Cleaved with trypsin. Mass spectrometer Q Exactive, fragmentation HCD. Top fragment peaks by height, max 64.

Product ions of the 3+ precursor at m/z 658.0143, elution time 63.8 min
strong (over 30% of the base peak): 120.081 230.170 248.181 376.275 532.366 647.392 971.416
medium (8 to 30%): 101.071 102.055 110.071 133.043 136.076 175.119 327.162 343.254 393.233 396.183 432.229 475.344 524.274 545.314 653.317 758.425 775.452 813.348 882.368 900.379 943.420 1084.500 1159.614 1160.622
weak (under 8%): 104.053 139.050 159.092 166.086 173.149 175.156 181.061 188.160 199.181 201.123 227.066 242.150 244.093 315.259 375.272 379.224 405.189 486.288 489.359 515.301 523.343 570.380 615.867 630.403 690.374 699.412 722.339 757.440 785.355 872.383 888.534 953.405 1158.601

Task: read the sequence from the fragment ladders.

With a charge of 3+, the precursor at m/z 658.0143 amounts to 1971.021 Da as a neutral molecule.

y series from the C-terminal end, starting value H2O + H+ (19.018):
y1 376.275: +357.257 = K(+229.16)
y2 475.344: +99.069 = V
y3 532.366: +57.022 = G
y4 647.392: +115.026 = D
y5 775.452: +128.060 = Q
y6 888.534: +113.082 = L/I
Difference between MH+ and the last y ion: 1083.49 = residues not identified by this step

b series read N-terminus first; origin at a proton (1.007):
b1 393.233: +392.226 = Y with the terminal +229.16
b2 524.274: +131.041 = M
b3 653.317: +129.043 = E
b4 813.348: +160.031 = C(+57.02)
b5 900.379: +87.031 = S
b6 971.416: +71.037 = A
b7 1084.500: +113.084 = L/I

The matched peptide is (+229.16)-YMEC(+57.02)SALLQDGVK(+229.16), calculated mass 1971.021 Da. These steps cannot tell L from I.

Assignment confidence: very strong, 99%
Interpreted peaks:
* 101.07 = imm. Q
* 102.06 = imm. E
* 104.05 = imm. M
* 133.04 = imm. C(cam)
* 136.08 = imm. Y
* 230.17 = whole tag
* 242.15 = internal LQ
* 244.09 = internal QD
* 376.28 = y1
* 379.22 = y5-H2O²⁺
* 393.23 = b1
* 475.34 = y2
* 524.27 = b2
* 532.37 = y3
* 647.39 = y4
* 653.32 = b3
* 757.44 = y5-H2O
* 758.43 = y5-NH3
* 775.45 = y5
* 785.36 = a4
* 813.35 = b4
* 872.38 = a5
* 882.37 = b5-H2O
* 888.53 = y6
* 900.38 = b5
* 943.42 = a6
* 953.41 = b6-H2O
* 971.42 = b6
* 1084.50 = b7